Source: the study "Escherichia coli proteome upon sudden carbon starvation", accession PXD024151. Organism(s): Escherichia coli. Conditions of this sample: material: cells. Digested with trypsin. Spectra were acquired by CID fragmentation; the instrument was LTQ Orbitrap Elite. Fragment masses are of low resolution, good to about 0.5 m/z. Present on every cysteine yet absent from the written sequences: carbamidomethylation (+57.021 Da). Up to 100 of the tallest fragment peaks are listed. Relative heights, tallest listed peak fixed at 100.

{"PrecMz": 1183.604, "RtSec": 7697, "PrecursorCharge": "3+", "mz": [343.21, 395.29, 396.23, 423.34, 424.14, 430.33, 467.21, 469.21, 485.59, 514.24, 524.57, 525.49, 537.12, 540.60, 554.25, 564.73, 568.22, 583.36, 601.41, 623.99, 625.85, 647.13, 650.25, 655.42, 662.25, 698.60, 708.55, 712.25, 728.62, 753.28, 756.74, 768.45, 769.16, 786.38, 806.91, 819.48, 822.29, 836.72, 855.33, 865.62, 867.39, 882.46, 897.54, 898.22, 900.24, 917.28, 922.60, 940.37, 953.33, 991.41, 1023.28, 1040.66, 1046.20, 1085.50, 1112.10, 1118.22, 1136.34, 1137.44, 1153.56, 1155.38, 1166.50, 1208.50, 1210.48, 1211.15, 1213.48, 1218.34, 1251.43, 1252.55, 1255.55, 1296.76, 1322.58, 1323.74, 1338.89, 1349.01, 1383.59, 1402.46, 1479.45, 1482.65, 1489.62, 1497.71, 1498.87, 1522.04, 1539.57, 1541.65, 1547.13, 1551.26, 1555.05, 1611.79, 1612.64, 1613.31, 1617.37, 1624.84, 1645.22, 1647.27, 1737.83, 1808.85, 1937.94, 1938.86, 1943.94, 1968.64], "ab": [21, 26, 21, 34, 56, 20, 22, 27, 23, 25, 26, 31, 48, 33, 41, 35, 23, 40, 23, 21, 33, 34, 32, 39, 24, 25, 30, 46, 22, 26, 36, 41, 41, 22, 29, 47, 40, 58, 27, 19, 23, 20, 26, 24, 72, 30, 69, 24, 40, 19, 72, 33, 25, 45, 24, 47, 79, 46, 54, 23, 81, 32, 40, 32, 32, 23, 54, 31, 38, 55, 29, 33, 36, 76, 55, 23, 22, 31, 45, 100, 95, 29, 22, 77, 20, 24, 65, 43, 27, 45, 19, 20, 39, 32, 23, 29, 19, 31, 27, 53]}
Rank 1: QQALINGEWLDANNGEAIDVTNPANGDKLGSVPK (prob. 90%)
Modified residues: none; Theoretical neutral mass: 3547.7543 Da; Explained intensity: 21%; Bonds covered: 14 of 33; Protein match: Succinate-semialdehyde dehydrogenase [NADP(+)] GabD (gabD, P25526); Protein's organism: Escherichia coli; Order taken from the database: A3-L4, N6-W9, D11-N14, E16-I18, D19-T21, N22-P23, A24-N25, G26-D27, K28-G30, V32-K34
Peak assignments:
900.24 → y9
1555.05 → y30^2
1296.76 → y13
1153.56 → b10
1118.22 → b21-18^2
1085.50 → y11
1611.79 → y16
554.25 → b5
1255.55 → y25^2
1040.66 → b9
1647.27 → y32^2
1322.58 → b12-17
469.21 → y5-18
1612.64 → y16 isotope
1551.26 → b30-18^2
728.62 → y7
343.21 → y3
882.46 → y9-18
1624.84 → b15
430.33 → y4
1937.94 → b18
991.41 → y20^2